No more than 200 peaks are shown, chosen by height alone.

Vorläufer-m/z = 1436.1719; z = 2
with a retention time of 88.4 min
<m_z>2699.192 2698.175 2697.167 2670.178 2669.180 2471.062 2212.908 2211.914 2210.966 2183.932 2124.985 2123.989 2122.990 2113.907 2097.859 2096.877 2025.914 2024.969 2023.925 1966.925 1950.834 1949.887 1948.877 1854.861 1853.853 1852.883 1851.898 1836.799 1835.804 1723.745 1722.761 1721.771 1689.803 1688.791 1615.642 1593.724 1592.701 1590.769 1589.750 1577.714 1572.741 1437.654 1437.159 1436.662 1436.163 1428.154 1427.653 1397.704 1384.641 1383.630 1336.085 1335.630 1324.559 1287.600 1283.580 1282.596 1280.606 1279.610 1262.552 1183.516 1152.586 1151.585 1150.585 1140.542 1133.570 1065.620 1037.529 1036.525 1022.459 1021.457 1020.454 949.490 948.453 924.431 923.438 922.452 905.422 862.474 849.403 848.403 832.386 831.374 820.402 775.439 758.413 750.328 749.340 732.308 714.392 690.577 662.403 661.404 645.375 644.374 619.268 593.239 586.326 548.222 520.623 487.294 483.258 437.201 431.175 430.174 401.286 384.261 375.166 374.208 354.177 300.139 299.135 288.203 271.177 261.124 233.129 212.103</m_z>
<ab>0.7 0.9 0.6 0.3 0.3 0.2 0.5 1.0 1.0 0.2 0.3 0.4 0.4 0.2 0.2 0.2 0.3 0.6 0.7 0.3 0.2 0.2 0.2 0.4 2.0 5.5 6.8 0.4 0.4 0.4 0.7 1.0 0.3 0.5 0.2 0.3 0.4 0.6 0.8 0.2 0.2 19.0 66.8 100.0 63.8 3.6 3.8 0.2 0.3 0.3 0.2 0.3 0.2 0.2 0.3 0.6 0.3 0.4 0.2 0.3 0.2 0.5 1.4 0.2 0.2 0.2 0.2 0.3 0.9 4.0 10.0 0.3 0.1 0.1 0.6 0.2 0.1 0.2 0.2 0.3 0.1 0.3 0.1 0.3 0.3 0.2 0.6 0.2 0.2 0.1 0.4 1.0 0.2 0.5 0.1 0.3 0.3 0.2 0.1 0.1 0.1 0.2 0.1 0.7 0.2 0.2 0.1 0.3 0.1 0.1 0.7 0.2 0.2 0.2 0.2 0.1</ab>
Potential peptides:
- (+42.01)-AANMYRVGDYVYFENSSSNPYLIR (confident)
Mods: acetylation on the N-terminus | Molecular formula: C129H187N33O40S | Precursor error: -1.4 ppm | Share of listed intensity explained: 94% | Precursor neutral mass: 2870.329 Da
Ion assignments: 288.203 y2 | 401.286 y3 | 661.404 y5 | 775.439 y6 | 862.474 y7 | 949.490 y8 | 1036.525 y9 | 1150.585 y10 | 1279.610 y11 | 1589.750 y13 | 1688.791 y14 | 1851.898 y15 | 1966.925 y16 | 2023.925 y17 | 2122.990 y18 | 299.135 b3 | 430.174 b4 | 593.239 b5 | 749.340 b6 | 848.403 b7 | 905.422 b8 | 1020.454 b9 | 1183.516 b10 | 1282.596 b11 | 1592.701 b13 | 1721.771 b14 | 1835.804 b15 | 2096.877 b18 | 2210.966 b19 | 2471.062 b21 | 271.177 y2-17 | 384.261 y3-17 | 644.374 y5-17 | 758.413 y6-17 | 1133.570 y10-17 | 1572.741 y13-17 | 1948.877 y16-18 | 1335.630 y22-17(2+) | 732.308 b6-17 | 831.374 b7-17 | 1283.580 b22-18(2+) | 1427.653 prec-17(2+) | 1436.163 prec(2+) | 212.103 internal NP | 233.129 internal PY-28 | 261.124 internal PY | 374.208 internal PYL | 375.166 internal NPY | 487.294 internal PYLI | 300.139 b3 13C | 431.175 b4 13C | 645.375 y5-17 13C | 662.403 y5 13C | 849.403 b7 13C | 1021.457 b9 13C | 1022.459 b9 13C2 | 1037.529 y9 13C | 1151.585 y10 13C | 1152.586 y10 13C2 | 1280.606 y11 13C | 1428.154 prec-17(2+) 13C | 1436.662 prec(2+) 13C | 1437.159 prec(2+) 13C2 | 1437.654 prec(2+) 13C3 | 1689.803 y14 13C | 1722.761 b14 13C | 1836.799 b15 13C | 1949.887 y16-18 13C | 2123.989 y18 13C | 2124.985 y18 13C2

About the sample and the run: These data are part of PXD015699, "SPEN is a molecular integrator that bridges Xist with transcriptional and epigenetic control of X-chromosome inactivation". Sample organism: Mus musculus. The sample: material: nuclear extract; extract: GFP-trap immunoprecipitate. The proteins were cleaved with trypsin. Fragment spectra were generated by HCD and measured on Q Exactive HF-X.